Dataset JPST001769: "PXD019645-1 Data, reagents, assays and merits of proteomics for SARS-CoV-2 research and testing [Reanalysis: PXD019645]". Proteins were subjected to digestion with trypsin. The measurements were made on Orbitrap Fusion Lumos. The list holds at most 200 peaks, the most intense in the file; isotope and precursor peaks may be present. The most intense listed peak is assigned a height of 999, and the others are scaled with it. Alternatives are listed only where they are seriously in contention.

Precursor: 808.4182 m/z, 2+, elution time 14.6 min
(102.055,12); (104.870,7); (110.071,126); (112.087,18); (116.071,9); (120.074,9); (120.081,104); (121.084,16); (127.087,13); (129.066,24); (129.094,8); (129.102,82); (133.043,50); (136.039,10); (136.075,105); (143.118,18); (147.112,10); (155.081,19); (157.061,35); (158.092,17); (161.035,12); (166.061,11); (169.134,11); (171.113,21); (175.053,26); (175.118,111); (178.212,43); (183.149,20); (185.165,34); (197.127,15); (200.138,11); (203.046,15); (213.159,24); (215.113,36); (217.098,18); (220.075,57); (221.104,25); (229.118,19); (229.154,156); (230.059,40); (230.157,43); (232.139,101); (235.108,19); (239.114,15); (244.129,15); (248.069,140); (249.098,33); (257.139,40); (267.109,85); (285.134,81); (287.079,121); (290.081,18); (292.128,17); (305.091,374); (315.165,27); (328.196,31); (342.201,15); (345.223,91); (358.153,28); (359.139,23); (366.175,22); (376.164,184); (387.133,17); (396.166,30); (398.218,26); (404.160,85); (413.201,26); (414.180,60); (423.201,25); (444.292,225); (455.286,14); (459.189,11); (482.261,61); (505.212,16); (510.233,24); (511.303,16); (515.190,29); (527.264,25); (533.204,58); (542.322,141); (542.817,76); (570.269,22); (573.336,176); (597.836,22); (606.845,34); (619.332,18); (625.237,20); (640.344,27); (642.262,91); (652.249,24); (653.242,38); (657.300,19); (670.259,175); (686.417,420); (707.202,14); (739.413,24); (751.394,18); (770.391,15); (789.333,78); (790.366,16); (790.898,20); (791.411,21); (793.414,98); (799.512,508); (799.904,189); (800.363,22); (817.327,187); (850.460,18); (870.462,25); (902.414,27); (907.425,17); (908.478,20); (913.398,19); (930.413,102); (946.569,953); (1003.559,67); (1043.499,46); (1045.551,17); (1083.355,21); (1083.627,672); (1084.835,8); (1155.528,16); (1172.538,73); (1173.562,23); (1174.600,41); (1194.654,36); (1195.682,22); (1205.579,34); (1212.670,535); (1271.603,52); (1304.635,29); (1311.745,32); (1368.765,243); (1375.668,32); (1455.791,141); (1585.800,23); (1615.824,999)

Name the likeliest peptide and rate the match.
{"C(cam)SGVEHFILEVIGR": 0.99}

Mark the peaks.
102.055 immonium E, 110.071 immonium H, 112.087 immonium R-NH3, 120.081 immonium F, 121.084 immonium F iso1, 133.043 a1, 143.118 int IG-CO, 158.092 y1-NH3, 171.113 int IG, 175.118 y1, 185.165 int VI-CO, 213.159 int VI, 215.113 y2-NH3, 220.075 a2, 229.118 int VE, 230.059 b2-H2O, 232.139 y2, 239.114 int EH-CO, 244.129 int SGV, 248.069 b2, 249.098 int EH-H2O, 257.139 int HF-CO, 267.109 int EH, 285.134 int HF, 287.079 b3-H2O, 305.091 b3, 328.196 y3-NH3, 342.201 int LEV, 345.223 y3, 366.175 int VEH, 376.164 a4, 398.218 int HFI, 404.160 b4, 423.201 int GVEH, 444.292 y4, 455.286 int ILEV, 511.303 int HFIL, 515.190 b5-H2O, 527.264 int EHFI, 533.204 b5, 542.322 y9 2+, 573.336 y5, 597.836 y10-H2O 2+, 606.845 y10 2+, 642.262 a6, 652.249 b6-H2O, 670.259 b6, 686.417 y6, 789.333 a7, 799.904 parent-NH3 2+, 817.327 b7, 902.414 a8, 930.413 b8, 946.569 y8, 1043.499 b9, 1083.627 y9, 1172.538 b10, 1194.654 y10-H2O, 1212.670 y10, 1271.603 b11, 1311.745 y11, 1368.765 y12, 1455.791 y13, 1615.824 parent

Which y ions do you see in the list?
y1, y2, y3, y4, y5, y6, y8, y9, y10, y11, y12 and y13.

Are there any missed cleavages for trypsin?
None were missed.